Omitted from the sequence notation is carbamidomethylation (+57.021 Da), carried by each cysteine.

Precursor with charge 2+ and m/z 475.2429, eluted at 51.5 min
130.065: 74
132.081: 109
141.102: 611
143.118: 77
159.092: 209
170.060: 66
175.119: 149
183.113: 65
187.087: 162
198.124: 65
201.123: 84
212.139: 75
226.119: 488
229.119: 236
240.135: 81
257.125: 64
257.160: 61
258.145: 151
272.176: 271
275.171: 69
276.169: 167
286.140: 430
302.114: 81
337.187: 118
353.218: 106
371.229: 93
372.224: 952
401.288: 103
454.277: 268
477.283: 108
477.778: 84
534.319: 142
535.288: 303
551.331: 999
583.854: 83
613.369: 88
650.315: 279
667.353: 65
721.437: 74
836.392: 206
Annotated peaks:
| m/z | ion |
|---|---|
| 275.171 | y2 +QK |
| 372.224 | y3 +P |
| 535.288 | y4 +Y |
| 650.315 | y5 +D |
| 836.392 | y6 +W |
| 257.160 | y2-H2O |
| 258.145 | y2-NH3 |
| 272.176 | a2 |
| 159.092 | W immonium |
Hits:
  LWDYPQK, firm
Modifications: none
Formula: C46H64N10O12
Theoretical neutral mass: 948.4705 Da
Mass error: +0.8 ppm
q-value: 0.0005
Protein match: glyoxylate reductase (NADP(+)) (KK1_000365, A0A151SH67)
Neutral mass: 948.471 Da

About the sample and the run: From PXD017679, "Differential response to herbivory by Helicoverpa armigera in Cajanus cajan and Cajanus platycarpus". The sample is from Cajanus cajan. Proteins were digested with trypsin. The instrument in this experiment was Q Exactive HF.